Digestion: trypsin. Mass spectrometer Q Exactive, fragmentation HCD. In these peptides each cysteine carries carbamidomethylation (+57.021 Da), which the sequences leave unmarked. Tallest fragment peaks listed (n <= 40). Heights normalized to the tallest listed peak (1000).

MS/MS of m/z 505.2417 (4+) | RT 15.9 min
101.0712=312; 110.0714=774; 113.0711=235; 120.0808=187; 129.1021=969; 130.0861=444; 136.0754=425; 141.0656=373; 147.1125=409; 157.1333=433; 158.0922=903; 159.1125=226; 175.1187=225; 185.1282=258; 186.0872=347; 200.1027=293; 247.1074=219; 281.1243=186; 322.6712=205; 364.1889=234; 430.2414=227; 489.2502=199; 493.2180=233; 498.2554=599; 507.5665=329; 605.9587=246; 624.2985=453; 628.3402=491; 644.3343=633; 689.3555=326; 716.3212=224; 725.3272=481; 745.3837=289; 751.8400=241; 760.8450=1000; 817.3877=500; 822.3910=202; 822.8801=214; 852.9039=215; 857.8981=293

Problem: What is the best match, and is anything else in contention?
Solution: {"NAQALASDHDYRTQYHK": "99%"}

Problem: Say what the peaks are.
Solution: 147.1125 is y1; 498.2554 is y7^2+; 624.2985 is y9^2+; 725.3272 is y11^2+; 760.8450 is y12^2+; 507.5665 is y12^3+; 817.3877 is y13^2+; 852.9039 is y14^2+; 186.0872 is b2; 129.1021 is y1-H2O; 130.0861 is y1-NH3; 489.2502 is y7-H2O^2+; 716.3212 is y11-H2O^2+; 751.8400 is y12-H2O^2+; 158.0922 is a2; 157.1333 is internal AL-CO; 185.1282 is internal AL; 200.1027 is internal AQ; 101.0712 is imm(Q); 110.0714 is imm(H); 136.0754 is imm(Y)